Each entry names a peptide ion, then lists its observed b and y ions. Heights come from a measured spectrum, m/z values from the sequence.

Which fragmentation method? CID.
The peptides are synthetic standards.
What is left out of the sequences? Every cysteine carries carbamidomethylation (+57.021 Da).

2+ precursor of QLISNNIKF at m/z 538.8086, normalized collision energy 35
> mass: 166.086 intensity: 28 id: y1
> mass: 242.150 intensity: 18 id: b2
> mass: 261.158 intensity: 3 id: y4++
> mass: 294.181 intensity: 66 id: y2
> mass: 318.179 intensity: 1 id: y5++
> mass: 355.234 intensity: 16 id: b3
> mass: 361.695 intensity: 2 id: y6++
> mass: 407.265 intensity: 13 id: y3
> mass: 418.237 intensity: 26 id: y7++
> mass: 442.266 intensity: 17 id: b4
> mass: 456.269 intensity: 55 id: b8++
> mass: 474.779 intensity: 5 id: y8++
> mass: 521.308 intensity: 100 id: y4
> mass: 556.309 intensity: 3 id: b5
> mass: 635.351 intensity: 15 id: y5
> mass: 670.352 intensity: 3 id: b6
> mass: 722.383 intensity: 78 id: y6
> mass: 783.436 intensity: 19 id: b7
> mass: 835.467 intensity: 45 id: y7
> mass: 911.531 intensity: 27 id: b8
> mass: 948.551 intensity: 1 id: y8

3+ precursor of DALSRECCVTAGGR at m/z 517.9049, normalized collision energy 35
> mass: 175.119 intensity: 5 id: y1
> mass: 187.071 intensity: 15 id: b2
> mass: 231.127 intensity: 6 id: y5++
> mass: 232.140 intensity: 2 id: y2
> mass: 272.148 intensity: 4 id: b5++
> mass: 280.661 intensity: 2 id: y6++
> mass: 289.162 intensity: 26 id: y3
> mass: 300.155 intensity: 11 id: b3
> mass: 336.669 intensity: 1 id: b6++
> mass: 360.199 intensity: 36 id: y4
> mass: 387.187 intensity: 4 id: b4
> mass: 416.685 intensity: 9 id: b7++
> mass: 440.692 intensity: 11 id: y8++
> mass: 461.247 intensity: 93 id: y5
> mass: 496.700 intensity: 35 id: b8++
> mass: 505.213 intensity: 21 id: y9++
> mass: 543.289 intensity: 4 id: b5
> mass: 546.234 intensity: 67 id: b9++
> mass: 560.315 intensity: 16 id: y6
> mass: 583.264 intensity: 9 id: y10++
> mass: 596.758 intensity: 36 id: b10++
> mass: 626.780 intensity: 100 id: y11++
> mass: 632.276 intensity: 15 id: b11++
> mass: 660.787 intensity: 7 id: b12++
> mass: 672.331 intensity: 4 id: b6
> mass: 683.322 intensity: 74 id: y12++
> mass: 689.298 intensity: 2 id: b13++
> mass: 720.346 intensity: 7 id: y7
> mass: 832.362 intensity: 3 id: b7
> mass: 880.376 intensity: 1 id: y8
> mass: 992.392 intensity: 3 id: b8
> mass: 1009.419 intensity: 1 id: y9
> mass: 1091.461 intensity: 3 id: b9
> mass: 1192.509 intensity: 1 id: b10

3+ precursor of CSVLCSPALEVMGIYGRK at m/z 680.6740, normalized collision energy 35
> mass: 248.070 intensity: 5 id: b2
> mass: 262.153 intensity: 2 id: y4++
> mass: 303.214 intensity: 2 id: y2
> mass: 318.695 intensity: 1 id: y5++
> mass: 347.138 intensity: 17 id: b3
> mass: 347.206 intensity: 17 id: y6++
> mass: 360.235 intensity: 5 id: y3
> mass: 460.222 intensity: 8 id: b4
> mass: 462.260 intensity: 2 id: y8++
> mass: 523.299 intensity: 4 id: y4
> mass: 583.324 intensity: 4 id: y10++
> mass: 620.253 intensity: 4 id: b5
> mass: 636.383 intensity: 13 id: y5
> mass: 667.368 intensity: 19 id: y12++
> mass: 693.404 intensity: 6 id: y6
> mass: 707.285 intensity: 2 id: b6
> mass: 710.884 intensity: 19 id: y13++
> mass: 790.900 intensity: 83 id: y14++
> mass: 824.445 intensity: 6 id: y7
> mass: 847.442 intensity: 100 id: y15++
> mass: 875.375 intensity: 3 id: b8
> mass: 896.976 intensity: 71 id: y16++
> mass: 923.513 intensity: 4 id: y8
> mass: 940.492 intensity: 5 id: y17++
> mass: 947.455 intensity: 5 id: b17++
> mass: 988.459 intensity: 2 id: b9
> mass: 1052.556 intensity: 1 id: y9
> mass: 1117.502 intensity: 17 id: b10
> mass: 1165.640 intensity: 1 id: y10
> mass: 1216.570 intensity: 1 id: b11
> mass: 1347.611 intensity: 1 id: b12
> mass: 1420.762 intensity: 1 id: y13
> mass: 1517.716 intensity: 1 id: b14